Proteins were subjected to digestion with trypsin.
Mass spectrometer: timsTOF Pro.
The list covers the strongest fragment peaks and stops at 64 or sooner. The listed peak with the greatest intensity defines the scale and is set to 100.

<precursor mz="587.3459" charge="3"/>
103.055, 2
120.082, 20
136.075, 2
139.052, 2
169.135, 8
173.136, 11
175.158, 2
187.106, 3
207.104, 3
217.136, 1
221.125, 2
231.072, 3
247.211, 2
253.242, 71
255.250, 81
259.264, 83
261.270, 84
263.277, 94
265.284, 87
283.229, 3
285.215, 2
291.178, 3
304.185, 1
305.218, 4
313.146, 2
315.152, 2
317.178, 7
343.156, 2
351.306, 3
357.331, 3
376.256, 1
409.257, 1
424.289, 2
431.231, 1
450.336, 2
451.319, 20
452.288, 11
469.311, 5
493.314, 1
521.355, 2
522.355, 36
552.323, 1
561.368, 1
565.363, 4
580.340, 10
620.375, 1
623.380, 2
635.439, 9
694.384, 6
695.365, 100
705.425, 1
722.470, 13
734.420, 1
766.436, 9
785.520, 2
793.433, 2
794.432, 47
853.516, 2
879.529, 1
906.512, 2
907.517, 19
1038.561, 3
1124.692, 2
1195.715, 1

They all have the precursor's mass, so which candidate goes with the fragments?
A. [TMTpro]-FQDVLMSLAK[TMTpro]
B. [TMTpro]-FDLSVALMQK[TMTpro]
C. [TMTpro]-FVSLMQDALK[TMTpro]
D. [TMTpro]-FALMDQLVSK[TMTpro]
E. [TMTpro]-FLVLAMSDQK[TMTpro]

Option A, [TMTpro]-FQDVLMSLAK[TMTpro]. How many b and y ions match? 10 for A, 2 for B, 3 for C, 2 for D and 3 for E.

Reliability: 99%
What each peak is:
120.082  F immonium
424.289  a1
431.231  int VLMS
451.319  y1
522.355  y2
580.340  b2
635.439  y3
695.365  b3
722.470  y4
766.436  a4
794.432  b4
853.516  y5
879.529  a5
907.517  b5
1038.561  b6